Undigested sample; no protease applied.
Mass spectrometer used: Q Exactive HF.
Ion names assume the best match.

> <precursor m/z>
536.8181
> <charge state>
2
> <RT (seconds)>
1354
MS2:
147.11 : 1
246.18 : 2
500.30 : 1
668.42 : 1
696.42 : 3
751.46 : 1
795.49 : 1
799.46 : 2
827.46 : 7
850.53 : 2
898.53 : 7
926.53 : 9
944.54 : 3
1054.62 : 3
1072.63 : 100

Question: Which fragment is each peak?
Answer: y(1) +K (147.11), y(2) +V (246.18), b(4) (500.30), b(6) +PV (696.42), b(7) +M (827.46), b(8) +V (926.53), a(6) (668.42), a(7) (799.46), a(8) (898.53), parent (1072.63)

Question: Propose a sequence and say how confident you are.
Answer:
1. RSQKPVMVK	confident, 99%

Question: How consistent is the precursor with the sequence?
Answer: Theory gives m/z 536.8184; the error is then -0.6 ppm.

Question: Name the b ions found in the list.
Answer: b4, b6, b7 and b8.

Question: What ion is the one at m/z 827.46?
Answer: m/z 827.46: b(7), the first 7 residues (RSQKPVM), charge 1+.